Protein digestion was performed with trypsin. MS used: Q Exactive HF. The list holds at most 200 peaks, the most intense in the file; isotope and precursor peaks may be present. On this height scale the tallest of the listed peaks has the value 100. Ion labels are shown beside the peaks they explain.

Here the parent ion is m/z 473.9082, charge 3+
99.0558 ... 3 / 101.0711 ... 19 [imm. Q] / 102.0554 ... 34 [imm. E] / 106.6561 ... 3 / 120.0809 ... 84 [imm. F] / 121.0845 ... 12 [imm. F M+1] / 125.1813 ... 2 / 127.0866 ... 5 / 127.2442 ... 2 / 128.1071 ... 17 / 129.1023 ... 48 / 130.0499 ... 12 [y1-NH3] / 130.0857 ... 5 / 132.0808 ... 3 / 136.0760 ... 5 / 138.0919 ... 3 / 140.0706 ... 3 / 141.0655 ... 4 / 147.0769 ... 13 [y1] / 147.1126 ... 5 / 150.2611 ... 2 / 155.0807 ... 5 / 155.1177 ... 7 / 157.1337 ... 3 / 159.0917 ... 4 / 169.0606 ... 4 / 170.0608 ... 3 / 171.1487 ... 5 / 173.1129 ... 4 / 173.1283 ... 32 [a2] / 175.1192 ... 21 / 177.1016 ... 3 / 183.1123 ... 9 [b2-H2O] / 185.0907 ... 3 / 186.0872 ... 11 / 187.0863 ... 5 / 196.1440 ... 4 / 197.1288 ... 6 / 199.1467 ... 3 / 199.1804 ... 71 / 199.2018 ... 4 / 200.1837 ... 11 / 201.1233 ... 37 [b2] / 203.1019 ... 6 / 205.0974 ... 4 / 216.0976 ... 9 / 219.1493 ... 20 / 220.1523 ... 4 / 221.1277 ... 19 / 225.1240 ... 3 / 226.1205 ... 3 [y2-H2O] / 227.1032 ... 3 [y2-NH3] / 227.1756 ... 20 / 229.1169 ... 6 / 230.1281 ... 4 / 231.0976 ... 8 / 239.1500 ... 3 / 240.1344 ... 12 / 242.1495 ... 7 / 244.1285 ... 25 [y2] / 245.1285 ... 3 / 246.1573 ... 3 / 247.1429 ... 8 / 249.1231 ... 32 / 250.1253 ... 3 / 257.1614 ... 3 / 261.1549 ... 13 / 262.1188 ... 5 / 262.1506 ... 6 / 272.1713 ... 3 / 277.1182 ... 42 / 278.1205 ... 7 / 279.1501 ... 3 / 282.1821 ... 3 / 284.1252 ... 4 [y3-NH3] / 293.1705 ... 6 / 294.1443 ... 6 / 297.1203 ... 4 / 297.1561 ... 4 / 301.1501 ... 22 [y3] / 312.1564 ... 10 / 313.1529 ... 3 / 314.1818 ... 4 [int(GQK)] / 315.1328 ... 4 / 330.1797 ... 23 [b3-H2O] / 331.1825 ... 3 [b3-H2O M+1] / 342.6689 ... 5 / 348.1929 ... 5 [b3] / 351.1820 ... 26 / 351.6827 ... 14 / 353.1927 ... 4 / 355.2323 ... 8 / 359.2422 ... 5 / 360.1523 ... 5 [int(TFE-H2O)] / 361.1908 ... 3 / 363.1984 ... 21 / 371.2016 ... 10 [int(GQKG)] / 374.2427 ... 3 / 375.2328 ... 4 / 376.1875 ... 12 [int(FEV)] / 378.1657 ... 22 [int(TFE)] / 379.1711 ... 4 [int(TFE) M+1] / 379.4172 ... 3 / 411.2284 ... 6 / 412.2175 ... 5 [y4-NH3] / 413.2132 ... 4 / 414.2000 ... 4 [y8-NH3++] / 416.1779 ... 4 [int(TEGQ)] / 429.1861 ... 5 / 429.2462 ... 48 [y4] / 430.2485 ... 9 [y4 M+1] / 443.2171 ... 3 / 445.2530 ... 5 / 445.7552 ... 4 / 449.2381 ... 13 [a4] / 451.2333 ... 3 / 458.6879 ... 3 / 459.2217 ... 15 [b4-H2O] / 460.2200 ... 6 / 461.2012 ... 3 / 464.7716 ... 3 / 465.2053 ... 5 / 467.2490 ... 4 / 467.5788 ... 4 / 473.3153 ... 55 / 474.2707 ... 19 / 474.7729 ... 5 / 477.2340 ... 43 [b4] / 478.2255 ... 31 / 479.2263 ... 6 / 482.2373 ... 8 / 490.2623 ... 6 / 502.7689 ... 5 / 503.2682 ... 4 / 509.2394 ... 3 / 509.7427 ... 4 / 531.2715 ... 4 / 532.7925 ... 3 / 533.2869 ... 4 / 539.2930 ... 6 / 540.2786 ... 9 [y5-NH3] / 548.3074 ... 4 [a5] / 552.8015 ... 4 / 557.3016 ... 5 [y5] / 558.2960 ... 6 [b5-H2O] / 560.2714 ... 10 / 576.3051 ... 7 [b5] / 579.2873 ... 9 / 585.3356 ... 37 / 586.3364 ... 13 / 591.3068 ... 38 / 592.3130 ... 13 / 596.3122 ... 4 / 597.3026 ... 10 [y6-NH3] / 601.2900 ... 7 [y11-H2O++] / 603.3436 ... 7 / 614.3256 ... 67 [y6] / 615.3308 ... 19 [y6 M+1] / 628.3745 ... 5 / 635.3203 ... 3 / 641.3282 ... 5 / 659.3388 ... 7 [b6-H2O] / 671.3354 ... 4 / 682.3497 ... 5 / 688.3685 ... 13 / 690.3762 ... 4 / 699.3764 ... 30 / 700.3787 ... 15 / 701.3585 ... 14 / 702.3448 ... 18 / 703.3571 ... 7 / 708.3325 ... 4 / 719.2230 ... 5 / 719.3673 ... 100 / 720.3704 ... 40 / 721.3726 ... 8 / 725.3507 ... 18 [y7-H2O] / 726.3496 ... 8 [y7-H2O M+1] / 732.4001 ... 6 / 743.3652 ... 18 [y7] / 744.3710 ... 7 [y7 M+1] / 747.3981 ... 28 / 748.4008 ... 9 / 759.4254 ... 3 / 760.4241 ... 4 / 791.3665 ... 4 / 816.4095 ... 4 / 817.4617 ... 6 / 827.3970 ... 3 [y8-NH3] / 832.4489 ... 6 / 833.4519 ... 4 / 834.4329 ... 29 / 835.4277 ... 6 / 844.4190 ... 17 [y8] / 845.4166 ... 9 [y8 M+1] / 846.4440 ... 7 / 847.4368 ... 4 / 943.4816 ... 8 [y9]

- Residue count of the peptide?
  A total of 13 residues.

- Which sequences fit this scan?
  VTFEVTEGQKGPQ (99%)

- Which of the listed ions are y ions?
  y1, y2, y3, y4, y5, y6, y7, y8 and y9.